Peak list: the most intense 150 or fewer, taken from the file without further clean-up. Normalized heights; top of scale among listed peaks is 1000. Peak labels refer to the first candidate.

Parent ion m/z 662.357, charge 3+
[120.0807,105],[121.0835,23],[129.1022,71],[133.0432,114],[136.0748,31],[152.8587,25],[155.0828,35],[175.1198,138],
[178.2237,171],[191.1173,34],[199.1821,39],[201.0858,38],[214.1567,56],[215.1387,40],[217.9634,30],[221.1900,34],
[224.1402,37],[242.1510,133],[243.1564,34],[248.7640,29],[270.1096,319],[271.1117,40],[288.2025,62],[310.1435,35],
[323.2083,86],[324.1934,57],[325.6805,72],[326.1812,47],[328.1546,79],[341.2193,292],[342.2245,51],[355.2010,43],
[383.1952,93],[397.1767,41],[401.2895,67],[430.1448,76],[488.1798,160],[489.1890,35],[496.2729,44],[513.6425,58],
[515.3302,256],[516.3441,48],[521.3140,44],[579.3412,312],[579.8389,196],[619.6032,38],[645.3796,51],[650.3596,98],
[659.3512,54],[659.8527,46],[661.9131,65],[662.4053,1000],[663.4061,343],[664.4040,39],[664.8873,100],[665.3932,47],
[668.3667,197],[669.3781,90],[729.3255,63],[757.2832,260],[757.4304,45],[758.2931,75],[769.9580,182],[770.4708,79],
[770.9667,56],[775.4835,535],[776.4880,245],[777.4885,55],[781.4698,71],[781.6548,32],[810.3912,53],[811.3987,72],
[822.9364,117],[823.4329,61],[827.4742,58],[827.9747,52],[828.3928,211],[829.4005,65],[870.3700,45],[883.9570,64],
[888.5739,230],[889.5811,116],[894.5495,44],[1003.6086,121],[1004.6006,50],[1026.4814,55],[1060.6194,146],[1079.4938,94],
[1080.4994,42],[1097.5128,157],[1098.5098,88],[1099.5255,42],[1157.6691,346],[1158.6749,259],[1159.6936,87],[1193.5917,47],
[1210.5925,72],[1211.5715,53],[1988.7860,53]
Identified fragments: y1 at 175.1198, y2 at 288.2025, y3 at 401.2895, y4 at 515.3302, y6 at 775.4835, y7 at 888.5739, y8 at 1003.6086, y9 at 1060.6194, y10 at 1157.6691, y10²⁺ at 579.3412, y11²⁺ at 659.3512, y14²⁺ at 822.9364, b2 at 242.1510, b3 at 341.2193, b6 at 668.3667, b7 at 828.3928, b10 at 1097.5128, b11 at 1210.5925, y5-NH3 at 645.3796, b2-H2O at 224.1402, b3-H2O at 323.2083, b3-NH3 at 324.1934, b5-H2O at 521.3140, b6-H2O at 650.3596, b7-H2O at 810.3912, b10-H2O at 1079.4938, a2 at 214.1567, int PG at 155.0828, int PGD at 270.1096, int PTE-H2O at 310.1435, int PTE at 328.1546, int PGDL at 383.1952, int PTEC[+57.0215] at 488.1798, Imm-F at 120.0807, Imm-C(cam) at 133.0432, Imm-F+i at 121.0835, b2+i at 243.1564, int PGD+i at 271.1117, b3+i at 342.2245, y10²⁺+i at 579.8389, y11²⁺+i at 659.8527, y6+i at 776.4880, y6+2i at 777.4885, y14²⁺+i at 823.4329, b7+i at 829.4005, y7+i at 889.5811, b10-H2O+i at 1080.4994, b10+i at 1098.5098, y10+i at 1158.6749
Candidate: QLVPTEC[+57.0215]PGDLLFNLLR
Probability: 0.99
Modified residues: carbamidomethylation on C7; Formula: C89H145N23O26S; Calculated mass: 1984.0452 Da; Residues the ladder does not order: Q1-L2, P4-E6, L12-F13

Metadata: Cleaved with trypsin. Run on Orbitrap Fusion Lumos, fragmented with HCD.